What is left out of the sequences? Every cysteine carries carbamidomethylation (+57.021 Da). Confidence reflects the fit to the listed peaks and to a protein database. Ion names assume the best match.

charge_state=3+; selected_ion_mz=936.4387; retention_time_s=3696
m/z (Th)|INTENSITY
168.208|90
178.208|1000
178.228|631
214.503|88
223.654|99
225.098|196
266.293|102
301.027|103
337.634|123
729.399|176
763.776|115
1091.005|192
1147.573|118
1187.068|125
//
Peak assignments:
225.098	b2
729.399	y5
1147.573	y8
Putative IDs:
#1 SHFEQWGTLTDCVVM(+15.99)RDPNTK(+114.04)R: 60%
Observed mass: 2806.294 Da

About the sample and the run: The material is from Homo sapiens. Recorded for this sample: strain: HEK293T; material: cells; genotype: mysterin RING finger mutant (H4014N) overexpression; extract: K-ε-GG ubiquitin remnant peptide enrichment. Proteolysis was carried out with trypsin. Acquisition: HCD on Orbitrap Fusion Lumos.